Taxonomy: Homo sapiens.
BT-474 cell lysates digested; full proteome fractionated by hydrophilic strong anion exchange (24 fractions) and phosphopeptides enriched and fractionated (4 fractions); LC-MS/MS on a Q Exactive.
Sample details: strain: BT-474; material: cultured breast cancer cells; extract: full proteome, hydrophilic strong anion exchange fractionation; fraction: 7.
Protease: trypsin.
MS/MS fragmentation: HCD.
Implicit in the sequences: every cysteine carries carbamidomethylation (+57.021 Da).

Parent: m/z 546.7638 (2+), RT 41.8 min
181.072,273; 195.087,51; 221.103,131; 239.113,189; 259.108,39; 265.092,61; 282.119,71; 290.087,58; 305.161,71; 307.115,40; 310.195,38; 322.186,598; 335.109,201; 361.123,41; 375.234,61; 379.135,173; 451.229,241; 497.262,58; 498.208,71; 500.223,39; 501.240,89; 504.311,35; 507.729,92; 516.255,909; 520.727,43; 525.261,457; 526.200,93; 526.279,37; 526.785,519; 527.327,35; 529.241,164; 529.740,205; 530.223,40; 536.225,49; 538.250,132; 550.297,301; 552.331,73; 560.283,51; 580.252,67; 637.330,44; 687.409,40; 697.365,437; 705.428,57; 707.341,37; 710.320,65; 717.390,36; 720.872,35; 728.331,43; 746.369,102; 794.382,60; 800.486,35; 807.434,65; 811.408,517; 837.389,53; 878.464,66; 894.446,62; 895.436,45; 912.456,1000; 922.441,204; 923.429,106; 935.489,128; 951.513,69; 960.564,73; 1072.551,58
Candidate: [+43.0058]-HTNFVEFR, probability 99%
Chemical formula: C49H69N15O14
Theoretical neutral mass: 1091.5148 Da
Bonds covered: 6 of 7
Observed mass: 1091.513 Da
Fragment ions:
b1 181.072
b2 282.119
y2-NH3 305.161
y2 322.186
b3-NH3 379.135
y3 451.229
b4-NH3 526.200
prec-NH3²⁺ 538.250
y4 550.297
y5 697.365
y6-NH3 794.382
y6 811.408
y7-H2O 894.446
y7-NH3 895.436
y7 912.456